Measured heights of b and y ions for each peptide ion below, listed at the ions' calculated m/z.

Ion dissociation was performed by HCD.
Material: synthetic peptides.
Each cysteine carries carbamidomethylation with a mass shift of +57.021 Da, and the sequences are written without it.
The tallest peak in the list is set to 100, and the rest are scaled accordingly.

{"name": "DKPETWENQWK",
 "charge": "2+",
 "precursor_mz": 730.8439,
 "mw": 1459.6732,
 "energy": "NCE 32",
 "peaks": [[147.1128, 15, "y1"], [244.1292, 29, "b2"], [333.1921, 25, "y2"], [341.1819, 2, "b3"], [461.2507, 7, "y3"], [470.2245, 3, "b4"], [571.2722, 3, "b5"], [575.2936, 28, "y4"], [609.2829, 79, "y9^2"], [673.3304, 11, "y10^2"], [704.3362, 25, "y5"], [886.3941, 7, "b7"], [890.4155, 30, "y6"], [991.4632, 58, "y7"], [1000.4371, 2, "b8"], [1120.5059, 24, "y8"], [1128.4956, 5, "b9"], [1217.5586, 100, "y9"], [1314.5750, 1, "b10"]]}

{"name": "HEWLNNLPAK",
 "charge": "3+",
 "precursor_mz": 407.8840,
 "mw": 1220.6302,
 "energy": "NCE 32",
 "peaks": [[147.1128, 81, "y1"], [158.1050, 5, "y3^2"], [218.1499, 48, "y2"], [267.1088, 58, "b2"], [315.2027, 100, "y3"], [397.6826, 2, "b6^2"], [428.2867, 11, "y4"], [453.1881, 36, "b3"], [538.2696, 5, "b9^2"], [542.3297, 7, "y5"], [566.2722, 20, "b4"], [656.3726, 6, "y6"], [680.3151, 14, "b5"], [794.3580, 13, "b6"]]}

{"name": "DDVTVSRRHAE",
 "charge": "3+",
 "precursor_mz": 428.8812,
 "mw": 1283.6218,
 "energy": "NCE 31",
 "peaks": [[148.0604, 4, "y1"], [219.0975, 1, "y2"], [231.0612, 16, "b2"], [356.1565, 1, "y3"], [378.1990, 6, "y6^2"], [427.7332, 16, "y7^2"], [478.2570, 100, "y8^2"], [527.7913, 75, "y9^2"], [585.3047, 16, "y10^2"]]}

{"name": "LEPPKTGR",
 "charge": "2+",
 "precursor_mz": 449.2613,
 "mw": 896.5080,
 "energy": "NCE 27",
 "peaks": [[243.1339, 8, "b2"], [279.6715, 3, "y5^2"], [328.1979, 100, "y6^2"], [558.3358, 6, "y5"], [655.3886, 21, "y6"]]}